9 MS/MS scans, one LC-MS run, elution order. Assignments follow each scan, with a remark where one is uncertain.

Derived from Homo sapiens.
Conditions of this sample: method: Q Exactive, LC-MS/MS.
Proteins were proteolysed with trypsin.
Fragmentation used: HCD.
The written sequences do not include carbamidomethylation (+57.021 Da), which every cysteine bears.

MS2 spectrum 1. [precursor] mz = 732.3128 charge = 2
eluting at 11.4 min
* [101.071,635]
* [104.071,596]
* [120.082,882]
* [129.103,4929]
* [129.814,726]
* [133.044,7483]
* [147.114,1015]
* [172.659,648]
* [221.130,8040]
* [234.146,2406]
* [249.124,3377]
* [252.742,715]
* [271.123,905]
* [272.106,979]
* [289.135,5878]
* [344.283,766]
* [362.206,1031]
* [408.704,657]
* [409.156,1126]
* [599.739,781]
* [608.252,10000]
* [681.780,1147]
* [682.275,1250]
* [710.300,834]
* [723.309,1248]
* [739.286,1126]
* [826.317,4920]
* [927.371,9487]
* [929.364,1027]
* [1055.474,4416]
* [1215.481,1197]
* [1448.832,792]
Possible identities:
- TFCKTSGCCQSK [confident]
Calculated monoisotopic mass: 1462.6003 Da | Measured neutral mass: 1462.611 Da | Stretches of unproven order: none
Ion assignments: 101.07 [immonium Q] | 120.08 [immonium F] | 129.10 [y1-H2O+] | 133.04 [immonium C(cam)] | 147.11 [y1+] | 221.13 [a2+] | 234.15 [y2+] | 249.12 [b2+] | 289.14 [internal CK] | 362.21 [y3+] | 409.16 [b3+] | 599.74 [y10-NH3++] | 608.25 [y10++] | 681.78 [y11++] | 682.28 [y5+] | 723.31 [precursor-H2O++] | 739.29 [y6+] | 826.32 [y7+] | 927.37 [y8+] | 1055.47 [y9+] | 1215.48 [y10+]

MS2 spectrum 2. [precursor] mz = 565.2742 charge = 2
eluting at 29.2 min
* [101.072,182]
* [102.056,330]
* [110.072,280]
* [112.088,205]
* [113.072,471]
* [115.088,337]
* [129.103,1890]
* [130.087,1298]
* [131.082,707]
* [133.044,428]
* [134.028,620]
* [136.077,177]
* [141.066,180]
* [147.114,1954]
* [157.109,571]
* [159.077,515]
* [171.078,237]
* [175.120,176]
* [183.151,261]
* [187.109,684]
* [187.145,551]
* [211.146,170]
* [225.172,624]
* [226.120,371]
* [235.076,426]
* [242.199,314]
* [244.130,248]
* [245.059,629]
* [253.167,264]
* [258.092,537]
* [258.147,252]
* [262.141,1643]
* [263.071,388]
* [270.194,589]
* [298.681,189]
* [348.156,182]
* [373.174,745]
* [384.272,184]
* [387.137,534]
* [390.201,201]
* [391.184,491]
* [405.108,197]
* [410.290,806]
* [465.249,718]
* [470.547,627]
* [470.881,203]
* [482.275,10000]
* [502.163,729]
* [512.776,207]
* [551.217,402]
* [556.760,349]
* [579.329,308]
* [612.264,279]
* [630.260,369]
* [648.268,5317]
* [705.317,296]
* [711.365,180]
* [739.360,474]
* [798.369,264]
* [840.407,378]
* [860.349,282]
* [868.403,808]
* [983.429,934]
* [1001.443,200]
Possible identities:
- RLPN[+0.9840]PCEDK [confident]
Calculated monoisotopic mass: 1128.5234 Da | Measured neutral mass: 1128.534 Da | Stretches of unproven order: R1-L2, P3-N4
Ion assignments: 102.06 [immonium E] | 112.09 [immonium R-NH3] | 129.10 [y1-H2O+] | 130.09 [y1-NH3+] | 133.04 [immonium C(cam)] | 147.11 [y1+] | 183.15 [internal LP-CO] | 211.15 [internal LP] | 242.20 [a2+] | 244.13 [y2-H2O+] | 253.17 [b2-NH3+] | 258.09 [internal PC] | 262.14 [y2+] | 270.19 [b2+] | 373.17 [y3-H2O+] | 387.14 [internal PCE] | 391.18 [y3+] | 405.11 [internal CED] | 465.25 [b4-NH3+] | 482.28 [b4+] | 502.16 [internal N[+0.9840]PCE] | 551.22 [y4+] | 556.76 [precursor-NH3++] | 579.33 [b5+] | 630.26 [y5-H2O+] | 648.27 [y5+] | 711.37 [a6+] | 739.36 [b6+] | 840.41 [a7+] | 860.35 [y7+] | 868.40 [b7+] | 983.43 [b8+]

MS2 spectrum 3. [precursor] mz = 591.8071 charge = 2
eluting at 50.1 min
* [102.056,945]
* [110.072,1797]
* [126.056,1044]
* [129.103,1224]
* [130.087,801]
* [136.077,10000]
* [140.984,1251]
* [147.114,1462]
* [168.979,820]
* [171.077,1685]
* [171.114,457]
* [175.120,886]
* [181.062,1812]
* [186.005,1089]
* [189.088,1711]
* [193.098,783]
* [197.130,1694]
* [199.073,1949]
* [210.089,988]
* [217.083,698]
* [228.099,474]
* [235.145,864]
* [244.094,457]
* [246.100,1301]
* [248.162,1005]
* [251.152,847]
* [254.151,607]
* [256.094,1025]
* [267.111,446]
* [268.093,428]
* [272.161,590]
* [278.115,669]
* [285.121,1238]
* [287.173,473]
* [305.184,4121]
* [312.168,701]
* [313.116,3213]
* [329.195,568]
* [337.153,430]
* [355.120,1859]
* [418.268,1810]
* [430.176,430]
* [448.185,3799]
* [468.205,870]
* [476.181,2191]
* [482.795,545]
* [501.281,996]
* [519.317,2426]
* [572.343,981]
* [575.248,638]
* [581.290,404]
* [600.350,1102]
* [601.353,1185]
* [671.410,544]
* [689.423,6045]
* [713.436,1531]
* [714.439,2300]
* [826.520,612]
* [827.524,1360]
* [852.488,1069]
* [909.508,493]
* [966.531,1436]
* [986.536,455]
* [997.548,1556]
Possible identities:
- Q[+0.9840]SGGYVATIGTK [confident]
Calculated monoisotopic mass: 1181.5928 Da | Measured neutral mass: 1181.600 Da | Stretches of unproven order: Q1-S2, V6-A7
Ion assignments: 102.06 [a1+] | 129.10 [y1-H2O+] | 130.09 [y1-NH3+] | 136.08 [immonium Y] | 147.11 [y1+] | 171.11 [internal VA] | 189.09 [a2+] | 199.07 [b2-H2O+] | 217.08 [b2+] | 248.16 [y2+] | 254.15 [internal VAT-H2O] | 256.09 [b3-H2O+] | 272.16 [internal VAT] | 278.12 [internal GGY] | 287.17 [y3-H2O+] | 305.18 [y3+] | 313.12 [b4-H2O+] | 418.27 [y4+] | 476.18 [b5-H2O+] | 519.32 [y5+] | 572.34 [y6-H2O+] | 575.25 [b6-H2O+] | 671.41 [y7-H2O+] | 689.42 [y7+] | 852.49 [y8+] | 909.51 [y9+] | 966.53 [y10+]

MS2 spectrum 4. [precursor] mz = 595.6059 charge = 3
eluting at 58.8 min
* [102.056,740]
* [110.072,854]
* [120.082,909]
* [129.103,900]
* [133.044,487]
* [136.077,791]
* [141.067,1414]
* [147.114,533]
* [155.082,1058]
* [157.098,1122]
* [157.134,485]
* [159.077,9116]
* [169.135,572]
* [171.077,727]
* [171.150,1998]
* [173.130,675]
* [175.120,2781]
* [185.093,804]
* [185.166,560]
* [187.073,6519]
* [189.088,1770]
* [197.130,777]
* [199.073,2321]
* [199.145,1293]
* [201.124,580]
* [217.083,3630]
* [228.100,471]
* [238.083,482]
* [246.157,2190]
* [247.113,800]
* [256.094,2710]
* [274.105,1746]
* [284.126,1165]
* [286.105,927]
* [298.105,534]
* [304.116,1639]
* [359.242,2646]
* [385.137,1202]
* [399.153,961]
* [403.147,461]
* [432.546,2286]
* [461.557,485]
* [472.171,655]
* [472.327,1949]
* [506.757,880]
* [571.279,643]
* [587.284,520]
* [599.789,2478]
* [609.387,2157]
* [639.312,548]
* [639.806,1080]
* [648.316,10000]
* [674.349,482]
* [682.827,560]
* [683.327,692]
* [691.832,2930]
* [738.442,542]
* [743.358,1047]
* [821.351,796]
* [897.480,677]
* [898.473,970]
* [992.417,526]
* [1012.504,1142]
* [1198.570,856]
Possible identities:
- DASESPGENCQ[+0.9840]HLLAR [possible]
- DASESPGEN[+0.9840]CQHLLAR [unlikely]
Positional isomers that this scan does not fully resolve.
Measured neutral mass: 1783.796 Da
Ion assignments (first sequence): 102.06 [immonium E] | 110.07 [immonium H] | 133.04 [immonium C(cam)] | 155.08 [internal PG] | 157.10 [internal SP-CO] | 159.08 [a2+] | 175.12 [y1+] | 185.09 [internal SP] | 187.07 [b2+] | 189.09 [internal SE-CO] | 199.07 [internal SE-H2O] | 217.08 [internal SE] | 246.16 [y2+] | 256.09 [b3-H2O+] | 274.11 [b3+] | 284.13 [internal PGE] | 286.11 [internal SES-H2O] | 304.12 [internal SES] | 359.24 [y3+] | 385.14 [b4-H2O+] | 403.15 [b4+] | 472.17 [b5-H2O+] | 472.33 [y4+] | 506.76 [y8++] | 571.28 [y9++] | 599.79 [y10++] | 609.39 [y5+] | 639.31 [y11-H2O++] | 639.81 [y11-NH3++] | 648.32 [y11++] | 682.83 [y12-H2O++] | 683.33 [y12-H2O++ isotope] | 691.83 [y12++] | 1012.50 [y8+] | 1198.57 [y10+]

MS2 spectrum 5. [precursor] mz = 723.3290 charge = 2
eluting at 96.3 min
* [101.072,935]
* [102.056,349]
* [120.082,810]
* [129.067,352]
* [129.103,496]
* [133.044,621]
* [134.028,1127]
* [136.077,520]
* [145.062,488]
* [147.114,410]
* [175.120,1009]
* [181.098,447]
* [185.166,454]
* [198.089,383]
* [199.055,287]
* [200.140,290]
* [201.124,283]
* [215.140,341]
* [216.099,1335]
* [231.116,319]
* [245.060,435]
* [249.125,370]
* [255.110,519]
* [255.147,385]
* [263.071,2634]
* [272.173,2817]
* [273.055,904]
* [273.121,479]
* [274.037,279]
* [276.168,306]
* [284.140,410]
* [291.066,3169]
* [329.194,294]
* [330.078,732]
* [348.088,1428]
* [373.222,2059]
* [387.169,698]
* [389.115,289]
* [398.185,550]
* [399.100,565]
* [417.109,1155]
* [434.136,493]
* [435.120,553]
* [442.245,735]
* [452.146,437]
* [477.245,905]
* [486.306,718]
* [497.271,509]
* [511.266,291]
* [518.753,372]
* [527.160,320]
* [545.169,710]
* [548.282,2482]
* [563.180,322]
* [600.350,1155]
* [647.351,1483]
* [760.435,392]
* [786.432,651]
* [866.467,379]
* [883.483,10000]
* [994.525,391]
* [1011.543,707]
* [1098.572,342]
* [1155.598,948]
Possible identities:
- CEGSQPWNLTPR picked at isotope +1 [probable]
Calculated monoisotopic mass: 1443.6565 Da | Measured neutral mass: 1444.643 Da (M+1 peak) | Stretches of unproven order: C1-E2
Ion assignments: 101.07 [immonium Q] | 102.06 [immonium E] | 133.04 [a1+] | 145.06 [internal GS] | 175.12 [y1+] | 198.09 [internal SQ-H2O] | 215.14 [internal LT] | 216.10 [internal SQ] | 255.11 [internal GSQ-H2O] | 255.15 [y2-NH3+] | 272.17 [y2+] | 273.12 [internal GSQ] | 284.14 [internal PW] | 373.22 [y3+] | 398.19 [internal PWN] | 434.14 [b4+] | 442.25 [y7++] | 486.31 [y4+] | 497.27 [y8-H2O++] | 511.27 [internal PWNL] | 545.17 [b5-NH3+] | 600.35 [y5+] | 786.43 [y6+] | 883.48 [y7+] | 994.53 [y8-NH3+] | 1011.54 [y8+] | 1098.57 [y9+] | 1155.60 [y10+]

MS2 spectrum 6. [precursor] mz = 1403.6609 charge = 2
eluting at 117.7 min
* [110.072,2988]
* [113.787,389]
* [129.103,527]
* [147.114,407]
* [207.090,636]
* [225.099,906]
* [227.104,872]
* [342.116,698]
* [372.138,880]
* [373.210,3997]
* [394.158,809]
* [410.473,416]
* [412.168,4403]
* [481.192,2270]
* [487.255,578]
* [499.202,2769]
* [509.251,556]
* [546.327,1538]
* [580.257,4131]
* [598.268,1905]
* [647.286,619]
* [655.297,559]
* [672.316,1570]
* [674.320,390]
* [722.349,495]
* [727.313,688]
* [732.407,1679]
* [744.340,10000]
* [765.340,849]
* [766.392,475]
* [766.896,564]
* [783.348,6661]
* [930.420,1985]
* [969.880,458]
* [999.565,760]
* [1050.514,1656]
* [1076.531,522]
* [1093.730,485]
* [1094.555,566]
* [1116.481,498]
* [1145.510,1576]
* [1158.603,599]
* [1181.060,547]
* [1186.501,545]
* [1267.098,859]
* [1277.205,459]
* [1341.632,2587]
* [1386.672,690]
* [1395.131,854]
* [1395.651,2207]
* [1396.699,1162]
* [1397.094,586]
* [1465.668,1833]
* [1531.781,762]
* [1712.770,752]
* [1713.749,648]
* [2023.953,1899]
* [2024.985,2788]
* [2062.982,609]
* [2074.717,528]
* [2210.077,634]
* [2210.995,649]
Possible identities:
- CLHSVGQ[+0.9840]PLTGQGEPVSQWPCNPEK [probable]
Calculated monoisotopic mass: 2805.2850 Da | Measured neutral mass: 2805.307 Da | Stretches of unproven order: C1-L2, H3-Q7, P8-T10, G11-E14, P15-V16, S17-Q18, P23-E24
Ion assignments: 110.07 [immonium H] | 129.10 [y1-H2O+] | 147.11 [y1+] | 207.09 [internal HS-H2O] | 225.10 [internal HS] | 227.10 [internal Q[+0.9840]P] | 372.14 [internal PCN] | 373.21 [y3+] | 487.26 [y4+] | 647.29 [y5+] | 727.31 [y6-NH3+] | 744.34 [y6+] | 765.34 [b7-H2O+] | 783.35 [b7+] | 930.42 [y7+] | 1076.53 [b10-H2O+] | 1145.51 [y9+] | 1267.10 [y23++] | 1341.63 [y11+] | 1395.13 [precursor-NH3++] | 1465.67 [b14+] | 1712.77 [y15+] | 2023.95 [y18+] | 2062.98 [b19+]

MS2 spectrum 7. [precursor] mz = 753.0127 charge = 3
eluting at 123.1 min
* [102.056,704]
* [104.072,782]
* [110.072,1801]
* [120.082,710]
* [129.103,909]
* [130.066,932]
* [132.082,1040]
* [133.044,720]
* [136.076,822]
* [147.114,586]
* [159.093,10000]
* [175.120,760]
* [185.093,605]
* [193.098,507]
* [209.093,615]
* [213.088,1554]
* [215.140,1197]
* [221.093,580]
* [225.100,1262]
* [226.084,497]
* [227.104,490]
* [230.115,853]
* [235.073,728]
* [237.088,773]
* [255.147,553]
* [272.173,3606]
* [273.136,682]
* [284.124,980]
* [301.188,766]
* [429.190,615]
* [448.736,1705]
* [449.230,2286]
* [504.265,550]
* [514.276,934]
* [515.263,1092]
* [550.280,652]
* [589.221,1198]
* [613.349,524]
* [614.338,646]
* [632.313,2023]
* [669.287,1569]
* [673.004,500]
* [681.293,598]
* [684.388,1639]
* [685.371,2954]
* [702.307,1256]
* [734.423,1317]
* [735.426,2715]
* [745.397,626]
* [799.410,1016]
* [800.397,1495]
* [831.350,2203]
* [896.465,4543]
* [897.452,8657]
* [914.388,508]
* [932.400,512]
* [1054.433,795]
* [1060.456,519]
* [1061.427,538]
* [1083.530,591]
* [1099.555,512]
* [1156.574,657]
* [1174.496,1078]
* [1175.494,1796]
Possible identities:
- HSGFCLETQNWPDAVNQ[+0.9840]PR [possible]
- HSGFCLETQN[+0.9840]WPDAVNQPR [unlikely]
- HSGFCLETQNWPDAVN[+0.9840]QPR [unlikely]
- HSGFCLETQ[+0.9840]NWPDAVNQPR [unlikely]
Positional isomers that this scan does not fully resolve.
Measured neutral mass: 2256.016 Da
Ion assignments (first sequence): 102.06 [immonium E] | 110.07 [immonium H] | 120.08 [immonium F] | 133.04 [immonium C(cam)] | 159.09 [immonium W] | 175.12 [y1+] | 185.09 [internal PD-CO] | 213.09 [internal PD] | 225.10 [b2+] | 227.10 [internal Q[+0.9840]P] | 230.12 [internal TQ] | 255.15 [y2-NH3+] | 272.17 [y2+] | 284.12 [internal PDA] | 429.19 [b4+] | 449.23 [y8++] | 515.26 [y4+] | 589.22 [b5+] | 614.34 [y5+] | 685.37 [y6+] | 702.31 [b6+] | 800.40 [y7+] | 831.35 [b7+] | 897.45 [y8+] | 914.39 [b8-H2O+] | 932.40 [b8+] | 1060.46 [b9+] | 1083.53 [y9+] | 1174.50 [b10+]

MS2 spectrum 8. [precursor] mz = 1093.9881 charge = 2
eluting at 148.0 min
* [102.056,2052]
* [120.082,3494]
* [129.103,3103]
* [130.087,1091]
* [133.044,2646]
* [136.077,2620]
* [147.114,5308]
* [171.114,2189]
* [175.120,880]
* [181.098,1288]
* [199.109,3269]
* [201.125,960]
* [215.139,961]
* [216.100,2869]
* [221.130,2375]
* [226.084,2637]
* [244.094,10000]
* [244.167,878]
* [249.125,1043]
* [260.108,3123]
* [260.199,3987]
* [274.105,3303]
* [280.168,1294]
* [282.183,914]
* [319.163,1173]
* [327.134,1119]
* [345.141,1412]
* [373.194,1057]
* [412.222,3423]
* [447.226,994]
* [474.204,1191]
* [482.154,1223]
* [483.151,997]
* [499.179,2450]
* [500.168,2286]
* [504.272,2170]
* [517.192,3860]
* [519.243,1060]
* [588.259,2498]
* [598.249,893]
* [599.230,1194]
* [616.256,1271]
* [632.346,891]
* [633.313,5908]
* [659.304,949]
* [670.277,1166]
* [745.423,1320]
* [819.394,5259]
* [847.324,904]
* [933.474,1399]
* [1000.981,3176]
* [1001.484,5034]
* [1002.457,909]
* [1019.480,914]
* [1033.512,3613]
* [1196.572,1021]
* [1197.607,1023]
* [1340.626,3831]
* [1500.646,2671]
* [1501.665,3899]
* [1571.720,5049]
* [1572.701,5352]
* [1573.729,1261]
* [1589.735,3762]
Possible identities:
- NQ[+0.9840]TGDVACGSYTLWEEDLK [likely]
- N[+0.9840]QTGDVACGSYTLWEEDLK [unlikely]
Positional isomers that this scan does not fully resolve.
Measured neutral mass: 2185.962 Da
Ion assignments (first sequence): 102.06 [immonium E] | 129.10 [y1-H2O+] | 130.09 [y1-NH3+] | 133.04 [immonium C(cam)] | 136.08 [immonium Y] | 147.11 [y1+] | 171.11 [internal VA] | 215.14 [internal TL] | 216.10 [a2+] | 226.08 [b2-H2O+] | 244.09 [b2+] | 260.20 [y2+] | 274.11 [internal TGD] | 327.13 [b3-H2O+] | 345.14 [b3+] | 499.18 [b5-H2O+] | 500.17 [b5-NH3+] | 504.27 [y4+] | 517.19 [b5+] | 598.25 [b6-H2O+] | 599.23 [b6-NH3+] | 616.26 [b6+] | 633.31 [y5+] | 670.28 [b7-NH3+] | 819.39 [y6+] | 847.32 [b8+] | 1033.51 [y8+] | 1196.57 [y9+] | 1340.63 [y11+] | 1500.65 [y12+] | 1571.72 [y13+]

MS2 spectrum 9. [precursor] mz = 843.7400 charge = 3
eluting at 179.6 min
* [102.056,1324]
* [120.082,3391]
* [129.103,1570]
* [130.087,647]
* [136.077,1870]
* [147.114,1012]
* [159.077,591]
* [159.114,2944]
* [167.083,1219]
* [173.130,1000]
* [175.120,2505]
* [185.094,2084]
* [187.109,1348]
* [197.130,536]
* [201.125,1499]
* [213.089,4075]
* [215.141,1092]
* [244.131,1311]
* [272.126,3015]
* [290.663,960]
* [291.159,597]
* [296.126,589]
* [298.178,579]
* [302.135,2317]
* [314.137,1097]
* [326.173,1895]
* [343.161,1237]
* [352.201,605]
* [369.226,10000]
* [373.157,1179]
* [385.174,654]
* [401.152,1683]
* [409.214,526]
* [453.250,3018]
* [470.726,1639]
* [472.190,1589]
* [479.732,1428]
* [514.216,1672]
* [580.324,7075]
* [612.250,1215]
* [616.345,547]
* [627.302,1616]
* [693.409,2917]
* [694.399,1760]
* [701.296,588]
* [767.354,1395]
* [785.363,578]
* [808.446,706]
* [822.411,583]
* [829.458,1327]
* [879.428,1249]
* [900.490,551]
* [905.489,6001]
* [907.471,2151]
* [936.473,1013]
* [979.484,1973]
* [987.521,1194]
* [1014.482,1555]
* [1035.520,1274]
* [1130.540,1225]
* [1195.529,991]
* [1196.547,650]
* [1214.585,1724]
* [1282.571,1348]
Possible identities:
- GTPSEAEIFTTLSCEPDIPNPPR picked at isotope +1 [probable]
Calculated monoisotopic mass: 2527.1901 Da | Measured neutral mass: 2528.198 Da (M+1 peak) | Stretches of unproven order: G1-T2, P3-S4, E5-E15, P16-D17, P19-N20
Ion assignments: 102.06 [immonium E] | 120.08 [immonium F] | 159.08 [b2+] | 175.12 [y1+] | 290.66 [y5++] | 296.13 [internal PSE-H2O] | 314.14 [internal PSE] | 326.17 [internal PDI] | 343.16 [b4+] | 352.20 [y3-NH3+] | 369.23 [y3+] | 385.17 [internal PSEA] | 453.25 [y8++] | 514.22 [internal PSEAE] | 580.32 [y5+] | 627.30 [internal PSEAEI] | 693.41 [y6+] | 905.49 [y8+]